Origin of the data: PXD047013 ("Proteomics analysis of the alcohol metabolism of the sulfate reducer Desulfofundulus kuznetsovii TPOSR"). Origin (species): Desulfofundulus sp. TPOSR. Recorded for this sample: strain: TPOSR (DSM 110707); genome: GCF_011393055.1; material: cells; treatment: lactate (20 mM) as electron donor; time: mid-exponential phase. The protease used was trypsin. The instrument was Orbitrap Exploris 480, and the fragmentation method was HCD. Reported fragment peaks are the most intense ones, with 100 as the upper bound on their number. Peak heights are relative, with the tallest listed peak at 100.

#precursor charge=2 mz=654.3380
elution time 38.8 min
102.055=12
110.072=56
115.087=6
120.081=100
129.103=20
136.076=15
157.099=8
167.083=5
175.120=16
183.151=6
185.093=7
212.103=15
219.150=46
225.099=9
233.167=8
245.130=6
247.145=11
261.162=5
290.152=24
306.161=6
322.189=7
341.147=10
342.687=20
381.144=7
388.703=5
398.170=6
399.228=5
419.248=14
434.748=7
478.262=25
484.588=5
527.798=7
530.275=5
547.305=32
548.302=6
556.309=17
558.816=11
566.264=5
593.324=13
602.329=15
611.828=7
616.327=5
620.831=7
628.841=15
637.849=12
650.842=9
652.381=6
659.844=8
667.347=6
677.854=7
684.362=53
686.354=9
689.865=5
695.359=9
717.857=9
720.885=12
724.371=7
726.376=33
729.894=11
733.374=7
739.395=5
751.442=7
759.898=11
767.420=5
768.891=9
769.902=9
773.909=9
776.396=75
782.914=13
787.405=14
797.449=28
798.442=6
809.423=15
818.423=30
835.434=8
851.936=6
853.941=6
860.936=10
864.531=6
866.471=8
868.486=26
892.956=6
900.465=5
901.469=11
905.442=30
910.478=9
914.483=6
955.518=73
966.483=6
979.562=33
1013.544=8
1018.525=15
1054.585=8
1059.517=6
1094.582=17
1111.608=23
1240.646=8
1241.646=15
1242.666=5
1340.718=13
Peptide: AAFLEPLEDRF [0.75]
Neutral mass: 1306.661 Da
Annotation: 102.055 = imm E; 115.087 = a2; 120.081 = imm F; 290.152 = b3; 322.189 = y2; 388.703 = y6^2; 566.264 = y4; 776.396 = y6; 905.442 = y7; 1018.525 = y8